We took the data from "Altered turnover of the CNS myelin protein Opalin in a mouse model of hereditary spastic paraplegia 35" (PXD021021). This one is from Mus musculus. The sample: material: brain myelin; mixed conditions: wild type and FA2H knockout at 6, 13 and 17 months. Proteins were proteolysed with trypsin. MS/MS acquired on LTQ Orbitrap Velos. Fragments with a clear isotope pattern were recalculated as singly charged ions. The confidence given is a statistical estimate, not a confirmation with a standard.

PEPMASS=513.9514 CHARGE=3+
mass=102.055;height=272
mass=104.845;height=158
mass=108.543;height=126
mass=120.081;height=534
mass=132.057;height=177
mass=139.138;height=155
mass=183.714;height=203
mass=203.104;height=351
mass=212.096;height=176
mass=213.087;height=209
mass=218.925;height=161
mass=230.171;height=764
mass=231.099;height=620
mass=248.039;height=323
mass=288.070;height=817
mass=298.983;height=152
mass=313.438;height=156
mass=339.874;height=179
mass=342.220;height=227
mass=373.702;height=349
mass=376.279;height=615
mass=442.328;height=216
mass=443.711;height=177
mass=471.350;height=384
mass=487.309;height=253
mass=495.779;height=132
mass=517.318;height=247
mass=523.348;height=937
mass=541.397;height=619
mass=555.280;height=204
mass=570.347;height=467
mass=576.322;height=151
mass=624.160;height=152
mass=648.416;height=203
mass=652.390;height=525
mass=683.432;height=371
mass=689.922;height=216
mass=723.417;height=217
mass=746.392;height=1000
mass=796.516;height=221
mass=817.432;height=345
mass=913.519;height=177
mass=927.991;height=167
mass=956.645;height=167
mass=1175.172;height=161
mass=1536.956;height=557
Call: [TMT6plex]-SSINDAAEFK[TMT6plex], probability 99%
Modifications: a TMT 6/10/11-plex tag on the N-terminus and a TMT 6/10/11-plex tag on K10
Formula: C62[13C]8H112N14[15N]2O22
Error: -1.5 ppm
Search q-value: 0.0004
From protein: Unconventional myosin-Id (Myo1d, Q5SYD0)
Organism: Mus musculus
Observed mass: 1538.832 Da
Ion assignments:
| m/z | ion |
|---|---|
| 102.06 | imm. E |
| 120.08 | imm. F |
| 230.17 | cleaved tag |
| 376.28 | y1 |
| 517.32 | b3 |
| 523.35 | y2 |
| 652.39 | y3 |
| 723.42 | y4 |
| 746.39 | b5 |
| 817.43 | b6 |